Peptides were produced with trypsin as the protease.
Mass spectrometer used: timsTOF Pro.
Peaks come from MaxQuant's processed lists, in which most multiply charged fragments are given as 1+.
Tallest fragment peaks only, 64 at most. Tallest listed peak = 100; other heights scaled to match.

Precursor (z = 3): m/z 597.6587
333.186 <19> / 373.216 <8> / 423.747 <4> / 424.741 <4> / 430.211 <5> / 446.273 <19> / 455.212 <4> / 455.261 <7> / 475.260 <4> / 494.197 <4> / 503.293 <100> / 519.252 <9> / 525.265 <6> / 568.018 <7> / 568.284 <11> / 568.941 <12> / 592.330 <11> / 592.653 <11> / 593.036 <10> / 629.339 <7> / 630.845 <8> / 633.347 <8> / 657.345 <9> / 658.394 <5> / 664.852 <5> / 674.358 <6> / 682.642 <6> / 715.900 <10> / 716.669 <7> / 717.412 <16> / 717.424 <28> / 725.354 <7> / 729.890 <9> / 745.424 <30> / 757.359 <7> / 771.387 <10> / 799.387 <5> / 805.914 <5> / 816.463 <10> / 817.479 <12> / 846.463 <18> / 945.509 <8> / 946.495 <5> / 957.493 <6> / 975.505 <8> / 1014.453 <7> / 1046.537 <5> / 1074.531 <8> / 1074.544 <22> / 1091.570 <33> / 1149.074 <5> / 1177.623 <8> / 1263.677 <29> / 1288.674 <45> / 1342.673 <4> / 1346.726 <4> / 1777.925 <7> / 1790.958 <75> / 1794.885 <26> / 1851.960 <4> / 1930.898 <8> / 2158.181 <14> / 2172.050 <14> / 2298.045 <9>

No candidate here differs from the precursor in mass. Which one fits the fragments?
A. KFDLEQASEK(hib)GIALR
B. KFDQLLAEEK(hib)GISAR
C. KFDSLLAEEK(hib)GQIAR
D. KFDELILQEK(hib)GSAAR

B

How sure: very likely
Peak assignments:
| m/z | ion |
|---|---|
| 333.186 | y3 |
| 446.273 | y4 |
| 503.293 | y5 |
| 717.424 | y6 |
| 846.463 | y7 |
| 975.505 | y8 |
| 1046.537 | y9 |
| 519.252 | b4 |
| 745.424 | b6 |
| 373.216 | b6++ |
| 816.463 | b7 |
| 945.509 | b8 |
| 1074.544 | b9 |
| 1288.674 | b10 |
| 729.890 | b12++ |
| 957.493 | y8-H2O |
| 664.852 | b11-NH3++ |
| 1790.958 | parent |